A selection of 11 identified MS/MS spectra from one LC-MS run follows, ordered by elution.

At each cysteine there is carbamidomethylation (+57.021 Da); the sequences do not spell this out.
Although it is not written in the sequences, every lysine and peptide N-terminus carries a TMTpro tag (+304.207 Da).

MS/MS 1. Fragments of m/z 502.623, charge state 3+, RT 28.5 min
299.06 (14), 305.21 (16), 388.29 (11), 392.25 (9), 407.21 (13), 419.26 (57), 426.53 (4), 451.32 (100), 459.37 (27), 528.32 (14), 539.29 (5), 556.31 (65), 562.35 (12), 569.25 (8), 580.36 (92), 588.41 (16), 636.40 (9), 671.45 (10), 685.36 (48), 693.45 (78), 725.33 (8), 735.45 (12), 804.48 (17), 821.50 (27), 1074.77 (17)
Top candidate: NHEQLEK, 99%
Modifications: only the fixed ones
Theoretical neutral mass: 1504.8495 Da
Matched intensity: 79%
What each peak is:
| m/z | ion |
|---|---|
| 305.21 | whole tag |
| 407.21 | b(4)++ |
| 419.26 | b(1) |
| 451.32 | y(1) |
| 528.32 | a(2) |
| 539.29 | b(2)-NH3 |
| 556.31 | b(2) |
| 562.35 | y(2)-H2O |
| 580.36 | y(2) |
| 685.36 | b(3) |
| 693.45 | y(3) |
| 804.48 | y(4)-NH3 |
| 821.50 | y(4) |

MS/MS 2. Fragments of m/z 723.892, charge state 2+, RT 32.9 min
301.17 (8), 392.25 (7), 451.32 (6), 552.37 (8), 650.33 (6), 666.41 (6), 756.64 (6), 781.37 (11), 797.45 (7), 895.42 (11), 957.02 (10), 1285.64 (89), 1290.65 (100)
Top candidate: SEEMNTK, 99%
Modifications: only the fixed ones
Theoretical neutral mass: 1445.7681 Da
Matched intensity: 22%
What each peak is:
| m/z | ion |
|---|---|
| 392.25 | b(1) |
| 451.32 | y(1) |
| 552.37 | y(2) |
| 650.33 | b(3) |
| 666.41 | y(3) |
| 781.37 | b(4) |
| 797.45 | y(4) |
| 895.42 | b(5) |

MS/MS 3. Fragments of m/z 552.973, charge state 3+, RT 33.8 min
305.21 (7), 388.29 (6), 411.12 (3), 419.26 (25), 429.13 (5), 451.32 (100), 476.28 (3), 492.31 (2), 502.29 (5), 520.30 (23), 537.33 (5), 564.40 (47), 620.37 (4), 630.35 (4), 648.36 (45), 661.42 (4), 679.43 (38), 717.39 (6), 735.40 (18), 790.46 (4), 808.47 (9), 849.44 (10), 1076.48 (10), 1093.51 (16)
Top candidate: NTQSNEDLK, 99%
Modifications: only the fixed ones
Theoretical neutral mass: 1655.8976 Da
Matched intensity: 94%
What each peak is:
| m/z | ion |
|---|---|
| 305.21 | whole tag |
| 419.26 | b(1) |
| 451.32 | y(1) |
| 492.31 | a(2) |
| 502.29 | b(2)-H2O |
| 520.30 | b(2) |
| 564.40 | y(2) |
| 620.37 | a(3) |
| 630.35 | b(3)-H2O |
| 648.36 | b(3) |
| 661.42 | y(3)-H2O |
| 679.43 | y(3) |
| 717.39 | b(4)-H2O |
| 735.40 | b(4) |
| 790.46 | y(4)-H2O |
| 808.47 | y(4) |
| 849.44 | b(5) |
| 1076.48 | b(7)-NH3 |
| 1093.51 | b(7) |

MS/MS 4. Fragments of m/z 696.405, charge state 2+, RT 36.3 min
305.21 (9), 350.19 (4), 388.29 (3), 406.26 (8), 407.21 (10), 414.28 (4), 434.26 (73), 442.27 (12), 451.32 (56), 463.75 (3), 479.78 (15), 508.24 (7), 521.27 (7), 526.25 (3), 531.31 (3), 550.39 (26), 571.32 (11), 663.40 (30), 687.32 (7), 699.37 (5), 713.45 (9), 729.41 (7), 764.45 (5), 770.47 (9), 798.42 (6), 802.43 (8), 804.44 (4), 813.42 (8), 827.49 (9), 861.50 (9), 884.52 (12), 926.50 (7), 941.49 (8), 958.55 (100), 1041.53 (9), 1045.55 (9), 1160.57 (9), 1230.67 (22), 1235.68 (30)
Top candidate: EPPTPDK, 98%
Modifications: only the fixed ones
Theoretical neutral mass: 1390.7953 Da
Matched intensity: 58%
What each peak is:
| m/z | ion |
|---|---|
| 305.21 | whole tag |
| 406.26 | a(1) |
| 434.26 | b(1) |
| 451.32 | y(1) |
| 479.78 | y(6)++ |
| 508.24 | int(PPTPD) |
| 531.31 | b(2) |
| 663.40 | y(3) |
| 729.41 | b(4) |
| 764.45 | y(4) |
| 861.50 | y(5) |
| 941.49 | b(6) |
| 958.55 | y(6) |

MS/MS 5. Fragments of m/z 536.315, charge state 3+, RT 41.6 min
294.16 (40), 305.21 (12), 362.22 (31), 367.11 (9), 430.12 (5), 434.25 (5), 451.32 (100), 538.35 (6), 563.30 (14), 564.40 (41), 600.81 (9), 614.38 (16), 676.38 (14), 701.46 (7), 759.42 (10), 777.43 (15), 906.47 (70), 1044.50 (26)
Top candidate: EELTEHIK, 99%
Modifications: only the fixed ones
Theoretical neutral mass: 1605.9223 Da
Matched intensity: 67%
What each peak is:
| m/z | ion |
|---|---|
| 305.21 | whole tag |
| 434.25 | b(1) |
| 451.32 | y(1) |
| 563.30 | b(2) |
| 564.40 | y(2) |
| 676.38 | b(3) |
| 701.46 | y(3) |
| 759.42 | b(4)-H2O |
| 777.43 | b(4) |
| 906.47 | b(5) |

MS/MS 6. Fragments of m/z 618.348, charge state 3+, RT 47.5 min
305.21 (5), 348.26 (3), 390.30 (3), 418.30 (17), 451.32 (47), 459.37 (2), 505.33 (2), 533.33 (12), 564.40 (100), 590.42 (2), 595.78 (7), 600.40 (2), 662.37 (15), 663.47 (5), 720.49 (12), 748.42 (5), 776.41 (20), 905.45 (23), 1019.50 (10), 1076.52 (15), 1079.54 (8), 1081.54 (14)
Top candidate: IDENENNGVLK, 99%
Modifications: only the fixed ones
Theoretical neutral mass: 1852.0187 Da
Matched intensity: 84%
What each peak is:
| m/z | ion |
|---|---|
| 305.21 | whole tag |
| 390.30 | a(1) |
| 418.30 | b(1) |
| 451.32 | y(1) |
| 505.33 | a(2) |
| 533.33 | b(2) |
| 564.40 | y(2) |
| 662.37 | b(3) |
| 663.47 | y(3) |
| 720.49 | y(4) |
| 748.42 | a(4) |
| 776.41 | b(4) |
| 905.45 | b(5) |
| 1019.50 | b(6) |

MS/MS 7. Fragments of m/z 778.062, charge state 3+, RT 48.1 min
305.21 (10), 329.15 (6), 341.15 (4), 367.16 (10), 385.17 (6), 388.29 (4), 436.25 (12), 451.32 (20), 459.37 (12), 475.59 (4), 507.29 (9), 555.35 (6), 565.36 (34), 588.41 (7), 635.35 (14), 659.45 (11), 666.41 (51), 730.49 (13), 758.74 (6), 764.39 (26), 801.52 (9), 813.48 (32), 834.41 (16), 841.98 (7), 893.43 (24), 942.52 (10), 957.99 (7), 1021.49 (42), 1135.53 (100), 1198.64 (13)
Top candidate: MAQEEQNPGTEFTNK, 99%
Modifications: only the fixed ones
Theoretical neutral mass: 2331.1662 Da
Matched intensity: 75%
What each peak is:
| m/z | ion |
|---|---|
| 305.21 | whole tag |
| 329.15 | int(AQE) |
| 385.17 | int(PGTE) |
| 436.25 | b(1) |
| 451.32 | y(1) |
| 507.29 | b(2) |
| 565.36 | y(2) |
| 635.35 | b(3) |
| 666.41 | y(3) |
| 764.39 | b(4) |
| 813.48 | y(4) |
| 893.43 | b(5) |
| 942.52 | y(5) |
| 1021.49 | b(6) |
| 1135.53 | b(7) |

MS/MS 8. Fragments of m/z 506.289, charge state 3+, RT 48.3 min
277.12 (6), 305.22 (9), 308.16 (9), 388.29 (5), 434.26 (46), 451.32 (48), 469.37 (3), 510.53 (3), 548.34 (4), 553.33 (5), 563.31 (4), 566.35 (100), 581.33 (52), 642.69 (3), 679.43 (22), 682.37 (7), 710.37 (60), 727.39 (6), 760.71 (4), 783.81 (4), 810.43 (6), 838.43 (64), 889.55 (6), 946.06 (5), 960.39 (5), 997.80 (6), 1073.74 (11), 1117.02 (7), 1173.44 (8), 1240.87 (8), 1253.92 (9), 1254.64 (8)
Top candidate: EFEQIDK, 99%
Modifications: only the fixed ones
Theoretical neutral mass: 1515.8430 Da
Matched intensity: 80%
What each peak is:
| m/z | ion |
|---|---|
| 277.12 | int(FE) |
| 305.22 | whole tag |
| 434.26 | b(1) |
| 451.32 | y(1) |
| 548.34 | y(2)-H2O |
| 553.33 | a(2) |
| 563.31 | b(2)-H2O |
| 566.35 | y(2) |
| 581.33 | b(2) |
| 679.43 | y(3) |
| 682.37 | a(3) |
| 710.37 | b(3) |
| 810.43 | a(4) |
| 838.43 | b(4) |

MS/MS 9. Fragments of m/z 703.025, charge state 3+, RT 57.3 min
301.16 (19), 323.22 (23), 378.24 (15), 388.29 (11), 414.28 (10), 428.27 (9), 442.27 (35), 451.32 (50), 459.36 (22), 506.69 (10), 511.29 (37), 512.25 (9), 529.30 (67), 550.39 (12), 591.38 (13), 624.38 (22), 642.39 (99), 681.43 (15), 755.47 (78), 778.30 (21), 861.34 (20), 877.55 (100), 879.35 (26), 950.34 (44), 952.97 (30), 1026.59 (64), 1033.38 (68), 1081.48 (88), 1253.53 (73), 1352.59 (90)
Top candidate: HSLLVGDFREDDDTAL, 99%
Modifications: only the fixed ones
Theoretical neutral mass: 2106.0554 Da
Matched intensity: 60%
What each peak is:
| m/z | ion |
|---|---|
| 378.24 | b(4)++ |
| 414.28 | a(1) |
| 442.27 | b(1) |
| 511.29 | b(2)-H2O |
| 529.30 | b(2) |
| 624.38 | b(3)-H2O |
| 642.39 | b(3) |
| 755.47 | b(4) |
| 952.97 | b(14)++ |
| 1026.59 | b(7) |
| 1081.48 | y(9) |
| 1253.53 | y(11) |
| 1352.59 | y(12) |

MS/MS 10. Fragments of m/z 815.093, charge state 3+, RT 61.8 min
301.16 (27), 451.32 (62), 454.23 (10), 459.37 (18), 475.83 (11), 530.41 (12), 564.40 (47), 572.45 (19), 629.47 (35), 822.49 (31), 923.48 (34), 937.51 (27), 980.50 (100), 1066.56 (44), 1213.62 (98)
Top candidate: FIEGGDGHLFEDEEIK, 99%
Modifications: only the fixed ones
Theoretical neutral mass: 2442.2564 Da
Matched intensity: 77%
What each peak is:
| m/z | ion |
|---|---|
| 451.32 | y(1) |
| 564.40 | y(2) |
| 822.49 | y(4) |
| 923.48 | b(6) |
| 937.51 | y(5) |
| 980.50 | b(7) |
| 1066.56 | y(6) |
| 1213.62 | y(7) |

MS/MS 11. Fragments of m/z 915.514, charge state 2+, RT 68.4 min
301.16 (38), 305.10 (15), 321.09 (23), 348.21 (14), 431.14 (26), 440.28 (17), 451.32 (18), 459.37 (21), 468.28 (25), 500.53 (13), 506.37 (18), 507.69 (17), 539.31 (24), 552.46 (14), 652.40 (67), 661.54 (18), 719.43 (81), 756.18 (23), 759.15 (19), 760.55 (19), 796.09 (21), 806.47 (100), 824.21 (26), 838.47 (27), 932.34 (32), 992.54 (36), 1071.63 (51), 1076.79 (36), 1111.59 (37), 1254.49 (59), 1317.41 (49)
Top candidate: YALWWSPNGK, 99%
Modifications: only the fixed ones
Theoretical neutral mass: 1829.0121 Da
Matched intensity: 44%
What each peak is:
| m/z | ion |
|---|---|
| 440.28 | a(1) |
| 451.32 | y(1) |
| 468.28 | b(1) |
| 539.31 | b(2) |
| 652.40 | b(3) |
| 719.43 | y(4) |
| 806.47 | y(5) |
| 838.47 | b(4) |
| 992.54 | y(6) |
| 1111.59 | b(6) |

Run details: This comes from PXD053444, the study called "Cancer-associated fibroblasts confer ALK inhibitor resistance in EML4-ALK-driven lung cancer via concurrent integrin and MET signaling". Organism of origin: Homo sapiens. Urea lysis, reduction/alkylation, Lys-C digestion, TMTpro 16-plex labelling, pooling, high-pH reversed-phase fractionation into 24 concatenated fractions; nanoLC C18 120-min gradient, Q Exactive HF-X, top-20 DDA. Experimental condition: run type: fraction series; extract: whole proteome (no phospho-enrichment); tmt channels: vehicle (DMSO) or ALK inhibitor (AL1), monoculture or coculture with fibroblasts, 4 replicates each; fraction: 09.